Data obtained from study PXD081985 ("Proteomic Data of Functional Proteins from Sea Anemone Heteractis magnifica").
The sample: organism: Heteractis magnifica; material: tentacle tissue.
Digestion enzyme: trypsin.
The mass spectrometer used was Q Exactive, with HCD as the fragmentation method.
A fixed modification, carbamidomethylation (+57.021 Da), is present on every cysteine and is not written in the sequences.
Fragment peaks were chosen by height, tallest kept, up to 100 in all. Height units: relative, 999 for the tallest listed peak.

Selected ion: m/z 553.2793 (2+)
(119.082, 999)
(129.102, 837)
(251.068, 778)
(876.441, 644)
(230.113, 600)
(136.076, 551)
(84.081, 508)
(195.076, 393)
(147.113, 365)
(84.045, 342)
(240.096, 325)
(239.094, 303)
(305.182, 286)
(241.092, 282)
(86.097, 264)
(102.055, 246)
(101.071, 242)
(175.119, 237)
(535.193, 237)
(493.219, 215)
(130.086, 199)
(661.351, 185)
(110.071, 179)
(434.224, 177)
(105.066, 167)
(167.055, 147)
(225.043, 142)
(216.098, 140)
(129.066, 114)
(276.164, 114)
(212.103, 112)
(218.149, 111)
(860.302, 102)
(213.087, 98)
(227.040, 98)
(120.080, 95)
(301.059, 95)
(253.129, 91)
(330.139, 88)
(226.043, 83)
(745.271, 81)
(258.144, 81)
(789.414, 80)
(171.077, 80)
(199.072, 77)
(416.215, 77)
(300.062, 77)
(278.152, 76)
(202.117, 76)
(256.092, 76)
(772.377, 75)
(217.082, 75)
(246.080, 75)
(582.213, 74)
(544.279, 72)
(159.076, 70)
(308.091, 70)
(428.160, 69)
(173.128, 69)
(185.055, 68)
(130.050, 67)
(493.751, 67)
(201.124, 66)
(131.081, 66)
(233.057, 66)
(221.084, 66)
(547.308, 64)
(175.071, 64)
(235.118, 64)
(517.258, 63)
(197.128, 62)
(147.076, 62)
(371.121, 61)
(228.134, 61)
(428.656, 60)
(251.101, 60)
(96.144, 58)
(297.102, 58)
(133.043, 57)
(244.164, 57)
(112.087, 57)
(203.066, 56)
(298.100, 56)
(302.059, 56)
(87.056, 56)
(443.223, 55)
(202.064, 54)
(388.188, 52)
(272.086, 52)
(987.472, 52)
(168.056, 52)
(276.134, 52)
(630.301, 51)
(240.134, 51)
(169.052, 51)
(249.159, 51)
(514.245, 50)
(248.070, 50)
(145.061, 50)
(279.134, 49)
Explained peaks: y1 = 147.113, y2 = 218.149, y3 = 305.182, y4 = 434.224, y5 = 547.308, y6 = 661.351, y7 = 789.414, y8 = 876.441, b2 = 230.113, y1-H2O = 129.102, y1-NH3 = 130.086, y2-NH3 = 201.124, y4-H2O = 416.215, y7-NH3 = 772.377, y9-NH3 = 987.472, y9-H2O 2+ = 493.751, b2-H2O = 212.103, b2-NH3 = 213.087, a2 = 202.117, int(SQN) = 330.139, int(SQNL) = 443.223, imm. E-H2O = 84.045, imm. K-NH3 = 84.081, imm. L/I = 86.097, imm. N = 87.056, imm. Q = 101.071, imm. E = 102.055
Peptide: TQSQNLESAK
Certainty: 0.99
Formula: C44H76N14O19; Bonds covered: 8 of 9; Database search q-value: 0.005; Neutral mass: 1104.544 Da; Stretches of unproven order: T1-Q2